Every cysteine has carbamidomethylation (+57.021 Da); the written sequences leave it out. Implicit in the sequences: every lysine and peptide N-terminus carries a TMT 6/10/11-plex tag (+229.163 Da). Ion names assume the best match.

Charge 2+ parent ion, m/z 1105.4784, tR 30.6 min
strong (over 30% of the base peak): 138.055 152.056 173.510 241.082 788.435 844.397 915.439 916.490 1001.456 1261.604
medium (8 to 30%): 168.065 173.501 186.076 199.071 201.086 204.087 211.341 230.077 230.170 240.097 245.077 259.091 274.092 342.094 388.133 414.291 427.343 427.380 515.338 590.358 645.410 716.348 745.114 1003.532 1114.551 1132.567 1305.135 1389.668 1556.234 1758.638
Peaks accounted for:
b2 +AL: 414.291
b3 +T: 515.338
b6 +SAD: 788.435
b8 +GA: 916.490
b9 +S: 1003.532
b10 +E: 1132.567
b11 +E: 1261.604
b12 +Q: 1389.668
y2-H2O: 230.077
b10-H2O: 1114.551
cleaved tag: 230.170
Peptide call: ALTSADGASEEQSQNDEDN
P(correct): 0.90
PTMs: only the fixed ones | Calculated monoisotopic mass: 2208.9457 Da | Explained intensity: 29% | Bonds covered: 8 of 18 | Protein: Small ribosomal subunit protein mS27 (MRPS27, Q92552) | Specificity: one end was not made by the enzyme

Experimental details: The sample material stems from Homo sapiens. Sample details: material: pituitary tumour tissue; clinical group: non-functioning pituitary tumour; extract: TiO2 phosphopeptide enrichment; tmt channels: non-invasive/non-recurrent (126), invasive (127, 129), recurrent (130); fraction: bRPLC fraction 7. The proteins were cleaved with trypsin. Which instrument and fragmentation? LTQ Orbitrap and HCD.